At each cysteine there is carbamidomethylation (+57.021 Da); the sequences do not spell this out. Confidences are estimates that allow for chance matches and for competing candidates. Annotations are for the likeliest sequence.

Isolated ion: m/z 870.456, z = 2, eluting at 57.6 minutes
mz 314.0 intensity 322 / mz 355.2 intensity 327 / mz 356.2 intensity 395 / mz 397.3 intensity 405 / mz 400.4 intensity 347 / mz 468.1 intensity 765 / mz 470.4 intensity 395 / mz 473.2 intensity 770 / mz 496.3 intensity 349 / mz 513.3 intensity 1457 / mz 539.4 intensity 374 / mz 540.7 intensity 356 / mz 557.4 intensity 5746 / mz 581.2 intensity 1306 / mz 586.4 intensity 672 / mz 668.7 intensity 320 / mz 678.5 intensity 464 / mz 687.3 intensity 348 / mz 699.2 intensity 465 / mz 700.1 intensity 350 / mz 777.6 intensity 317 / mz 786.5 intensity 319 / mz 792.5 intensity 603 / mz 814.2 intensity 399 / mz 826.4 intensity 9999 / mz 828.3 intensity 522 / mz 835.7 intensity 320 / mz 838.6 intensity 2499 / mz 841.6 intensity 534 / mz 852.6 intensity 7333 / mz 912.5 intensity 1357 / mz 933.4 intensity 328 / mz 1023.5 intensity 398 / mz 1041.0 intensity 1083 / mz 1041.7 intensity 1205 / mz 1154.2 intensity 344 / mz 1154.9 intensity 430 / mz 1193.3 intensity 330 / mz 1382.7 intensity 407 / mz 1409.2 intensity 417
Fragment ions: y8 (912.5) | y9 (1041.7) | b4 (473.2) | b5 (586.4) | y7 (841.6) | b7 (828.3) | y12 (1382.7) | y9-H2O (1023.5)
Match: IPFDILEAFM[Oxidation]TDALK (fairly confident, 90%)
Modifications: oxidation on M10; Formula: C81H126N16O24S; Calculated mass: 1738.8852 Da; Intensity explained: 13%; Cleavages seen: 6 of 14; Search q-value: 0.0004; Order not shown by the fragments: I1-F3, F9-K15

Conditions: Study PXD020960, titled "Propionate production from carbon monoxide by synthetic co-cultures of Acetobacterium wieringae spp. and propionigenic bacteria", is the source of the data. Species listed for the study: Acetobacterium wieringae and Anaerotignum neopropionicum DSM 3847. Proteolysis: trypsin. Instrument: LTQ Orbitrap, CID. Expect fragment mass errors of up to 0.5 m/z.